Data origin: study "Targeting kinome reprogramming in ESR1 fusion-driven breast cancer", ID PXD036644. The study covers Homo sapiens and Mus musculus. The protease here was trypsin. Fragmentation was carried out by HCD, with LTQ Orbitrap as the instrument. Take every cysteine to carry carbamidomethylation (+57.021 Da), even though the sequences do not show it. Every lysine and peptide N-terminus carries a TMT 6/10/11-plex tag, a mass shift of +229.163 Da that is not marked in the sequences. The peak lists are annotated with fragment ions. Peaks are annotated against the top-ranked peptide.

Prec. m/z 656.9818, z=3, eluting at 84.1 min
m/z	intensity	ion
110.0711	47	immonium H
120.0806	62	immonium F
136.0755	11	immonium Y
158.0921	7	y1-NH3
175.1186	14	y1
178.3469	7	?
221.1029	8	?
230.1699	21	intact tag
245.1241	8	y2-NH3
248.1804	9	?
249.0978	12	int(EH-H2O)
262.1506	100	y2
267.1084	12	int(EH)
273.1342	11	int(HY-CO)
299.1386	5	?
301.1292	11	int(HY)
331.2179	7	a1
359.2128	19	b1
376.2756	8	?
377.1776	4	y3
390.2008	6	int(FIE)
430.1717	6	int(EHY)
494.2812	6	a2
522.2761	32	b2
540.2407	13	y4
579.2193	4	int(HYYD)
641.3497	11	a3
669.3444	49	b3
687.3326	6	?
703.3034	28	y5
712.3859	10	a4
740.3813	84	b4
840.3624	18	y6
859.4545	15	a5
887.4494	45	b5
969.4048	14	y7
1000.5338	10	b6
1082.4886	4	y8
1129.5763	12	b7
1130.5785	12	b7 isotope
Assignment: EYFAFIEHYYDSR 99%
Modifications: only the fixed ones | Intensity explained: 94% | Cleavages seen: 12 of 12 | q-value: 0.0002 | Species: Homo sapiens | Neutral mass: 1967.924 Da